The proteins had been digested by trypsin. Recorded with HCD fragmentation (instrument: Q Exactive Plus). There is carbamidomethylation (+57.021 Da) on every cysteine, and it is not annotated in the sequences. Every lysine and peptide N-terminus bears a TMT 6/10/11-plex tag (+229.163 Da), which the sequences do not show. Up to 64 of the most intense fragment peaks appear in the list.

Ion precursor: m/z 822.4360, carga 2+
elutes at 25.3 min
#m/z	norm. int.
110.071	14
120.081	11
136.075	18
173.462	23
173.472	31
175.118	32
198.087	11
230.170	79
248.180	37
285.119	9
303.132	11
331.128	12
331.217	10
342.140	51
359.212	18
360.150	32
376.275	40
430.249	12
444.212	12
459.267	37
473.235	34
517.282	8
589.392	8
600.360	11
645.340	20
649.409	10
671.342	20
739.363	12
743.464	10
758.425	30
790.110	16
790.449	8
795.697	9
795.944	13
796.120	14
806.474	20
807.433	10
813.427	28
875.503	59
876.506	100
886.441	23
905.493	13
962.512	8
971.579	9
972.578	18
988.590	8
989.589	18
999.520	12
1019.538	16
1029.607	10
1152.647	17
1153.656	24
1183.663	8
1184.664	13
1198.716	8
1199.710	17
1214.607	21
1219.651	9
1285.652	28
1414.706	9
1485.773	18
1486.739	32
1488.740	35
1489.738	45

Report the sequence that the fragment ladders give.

For precursor m/z 822.4360 and charge 2+: neutral mass 1642.857 Da.

y ions in order from the C-terminus, measured from water plus a proton (19.018):
y1 175.118: +156.100 = R
y(n) 886.441: +711.323 = a stretch of undetermined residues
y(n) 999.520: +113.079 = L/I
y(n) 1214.607: +215.087 = tentatively N + T, or Q + S, order unknown
y(n) 1285.652: +71.045 = A
Step from the last y ion to MH+: 358.21 = E with the terminal +229.16

The b series is read from the N-terminus and starts from a proton (1.007):
b1 359.212: +358.205 = E with the terminal +229.16
b2 430.249: +71.037 = A
b3 517.282: +87.033 = S
b4 645.340: +128.058 = Q
b5 758.425: +113.085 = L/I
b6 905.493: +147.068 = F
b7 962.512: +57.019 = G
b8 1019.538: +57.026 = G
b10 1219.651: +200.113 = tentatively L/I + S, or T + V, order unknown
From the last b ion to the whole peptide (MH+, less water): 406.20 = a stretch of undetermined residues

Joining the ladders at b 1219.651 and y 175.118: 250.10 = tentatively S + Y, order unknown

Partial sequence: EASQLFGG[gap 200.113][gap 250.10]R. L stands for leucine or isoleucine, which have the same mass.

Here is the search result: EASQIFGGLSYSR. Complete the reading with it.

Gap 200.113 -> LS (200.116)
Gap 250.10 -> YS (250.095)
The whole peptide comes to 1642.852 Da, against 1642.857 measured.

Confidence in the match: 99%
Ions assigned: [(120.08, "F immonium"), (136.08, "Y immonium"), (175.12, "y1"), (230.17, "cleaved tag"), (331.22, "a1"), (359.21, "b1"), (430.25, "b2"), (517.28, "b3"), (645.34, "b4"), (758.43, "b5"), (813.43, "parent-H2O²⁺"), (886.44, "y8"), (905.49, "b6"), (962.51, "b7"), (999.52, "y9"), (1019.54, "b8"), (1214.61, "y11"), (1219.65, "b10"), (1285.65, "y12")]